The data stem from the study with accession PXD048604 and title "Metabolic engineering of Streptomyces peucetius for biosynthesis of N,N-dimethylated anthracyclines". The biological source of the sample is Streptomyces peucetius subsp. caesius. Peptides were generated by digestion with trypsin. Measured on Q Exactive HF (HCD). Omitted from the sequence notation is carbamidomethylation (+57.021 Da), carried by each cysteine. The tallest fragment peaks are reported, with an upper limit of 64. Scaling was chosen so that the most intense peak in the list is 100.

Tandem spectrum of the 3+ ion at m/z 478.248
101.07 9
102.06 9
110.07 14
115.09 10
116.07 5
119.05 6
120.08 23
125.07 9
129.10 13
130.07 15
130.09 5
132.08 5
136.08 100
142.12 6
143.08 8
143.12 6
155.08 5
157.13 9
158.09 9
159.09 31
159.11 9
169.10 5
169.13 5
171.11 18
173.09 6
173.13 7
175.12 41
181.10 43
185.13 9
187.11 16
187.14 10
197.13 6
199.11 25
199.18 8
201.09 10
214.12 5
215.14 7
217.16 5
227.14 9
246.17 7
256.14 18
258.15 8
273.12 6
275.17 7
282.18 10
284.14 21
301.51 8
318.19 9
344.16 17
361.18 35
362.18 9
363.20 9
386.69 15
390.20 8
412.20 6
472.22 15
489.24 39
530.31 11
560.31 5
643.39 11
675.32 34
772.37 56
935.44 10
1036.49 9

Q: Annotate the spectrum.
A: 101.07 imm(Q) | 102.06 imm(E) | 136.08 imm(Y) | 158.09 y1-NH3 | 159.09 imm(W) | 159.11 a2 | 169.10 b2-H2O | 171.11 int. PT-CO | 175.12 y1 | 181.10 y3^2 | 187.11 b2 | 199.11 int. PT | 256.14 int. PW-CO | 282.18 b3-H2O | 284.14 int. PW | 344.16 y3-NH3 | 361.18 y3 | 386.69 y6^2 | 412.20 int. PWQ | 472.22 y4-NH3 | 489.24 y4 | 675.32 y5 | 772.37 y6 | 935.44 y7 | 1036.49 y8

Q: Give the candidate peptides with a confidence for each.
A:
1. VSLPTYPWQGER, 99%

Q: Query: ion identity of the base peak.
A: The peak at m/z 136.08 belongs to imm(Y), i.e. the immonium ion of tyrosine.

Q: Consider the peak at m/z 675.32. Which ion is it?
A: At m/z 675.32 the ion is y5, which denotes the last 5 residues (WQGER), charge 1+.

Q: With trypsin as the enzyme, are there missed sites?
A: No, none.

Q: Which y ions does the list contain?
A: y1, y3, y4, y5, y6, y7 and y8.